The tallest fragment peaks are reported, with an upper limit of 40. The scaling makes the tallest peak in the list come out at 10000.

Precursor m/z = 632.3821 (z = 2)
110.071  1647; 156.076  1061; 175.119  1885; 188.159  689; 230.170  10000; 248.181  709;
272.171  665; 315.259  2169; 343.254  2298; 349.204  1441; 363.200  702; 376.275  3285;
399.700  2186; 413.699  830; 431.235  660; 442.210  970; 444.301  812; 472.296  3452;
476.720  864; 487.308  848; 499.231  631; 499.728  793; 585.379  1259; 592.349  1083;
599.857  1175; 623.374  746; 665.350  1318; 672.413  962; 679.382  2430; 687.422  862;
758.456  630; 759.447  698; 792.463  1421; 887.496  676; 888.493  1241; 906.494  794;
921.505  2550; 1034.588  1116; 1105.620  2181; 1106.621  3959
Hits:
1) [TMT6plex]-IEISSEK[TMT6plex] - 0.99
Explained intensity: 55%; Protein's organism: Mus musculus; Measured neutral mass: 1262.750 Da; Residues the ladder does not order: none
Matched peaks: cleaved tag 230.170; a(1) 315.259; b(1) 343.254; y(1) 376.275; a(2) 444.301; b(2) 472.296; y(2)-H2O 487.308; b(3) 585.379; y(3) 592.349; precursor-H2O(2+) 623.374; b(4) 672.413; y(4) 679.382; b(5) 759.447; y(5) 792.463; b(6) 888.493; y(6) 921.505
Probably mixed in: [TMT6plex]-GLSVTAEQITPHGAGAR [z=3] - y(1) 175.119; y(5) 431.235; y(7) 665.350; b(5) 687.422; b(6) 758.456; b(7) 887.496

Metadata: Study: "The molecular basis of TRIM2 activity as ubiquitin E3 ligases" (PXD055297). Organisms in this study: Homo sapiens and Mus musculus. The sample: method: TMT isobaric labelling, high pH reversed-phase fractionation, nanoLC-MS/MS DDA; fraction: fraction 11. Cleaved with trypsin. Peptides were fragmented with HCD.